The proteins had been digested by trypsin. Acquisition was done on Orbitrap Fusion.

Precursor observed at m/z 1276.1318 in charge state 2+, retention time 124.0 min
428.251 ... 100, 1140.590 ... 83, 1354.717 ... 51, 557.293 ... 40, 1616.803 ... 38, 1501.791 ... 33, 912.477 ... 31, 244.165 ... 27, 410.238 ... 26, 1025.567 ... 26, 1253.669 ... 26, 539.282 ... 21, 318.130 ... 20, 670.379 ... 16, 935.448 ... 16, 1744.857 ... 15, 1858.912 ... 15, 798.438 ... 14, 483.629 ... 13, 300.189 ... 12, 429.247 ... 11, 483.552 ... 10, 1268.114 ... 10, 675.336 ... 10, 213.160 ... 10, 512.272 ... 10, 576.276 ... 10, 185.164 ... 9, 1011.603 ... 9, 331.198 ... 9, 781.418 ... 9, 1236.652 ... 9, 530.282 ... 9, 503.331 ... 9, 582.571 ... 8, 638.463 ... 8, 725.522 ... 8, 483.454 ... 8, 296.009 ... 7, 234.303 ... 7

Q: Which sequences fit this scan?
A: IVSETYNQDFTIDLNQLEPSPK (confidence 99%)

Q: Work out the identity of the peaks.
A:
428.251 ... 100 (y4), 1140.590 ... 83 (y10), 1354.717 ... 51 (y12), 557.293 ... 40 (y5), 1616.803 ... 38 (y14), 1501.791 ... 33 (y13), 912.477 ... 31 (y8), 244.165 ... 27 (y2), 410.238 ... 26 (y4-H2O), 1025.567 ... 26 (y9), 1253.669 ... 26 (y11), 539.282 ... 21 (y5-H2O), 318.130 ... 20 (SET internal), 670.379 ... 16 (y6), 935.448 ... 16 (b8), 1744.857 ... 15 (y15), 1858.912 ... 15 (y16), 798.438 ... 14 (y7), 483.629 ... 13 (unassigned), 300.189 ... 12 (b3), 429.247 ... 11 (unassigned), 483.552 ... 10 (unassigned), 1268.114 ... 10 (unassigned), 675.336 ... 10 (b6-H2O), 213.160 ... 10 (b2), 512.272 ... 10 (b5-H2O), 576.276 ... 10 (unassigned), 185.164 ... 9 (a2), 1011.603 ... 9 (unassigned), 331.198 ... 9 (y3), 781.418 ... 9 (y7-NH3), 1236.652 ... 9 (y11-NH3), 530.282 ... 9 (b5), 503.331 ... 9 (unassigned), 582.571 ... 8 (unassigned), 638.463 ... 8 (unassigned), 725.522 ... 8 (unassigned), 483.454 ... 8 (unassigned), 296.009 ... 7 (unassigned), 234.303 ... 7 (unassigned)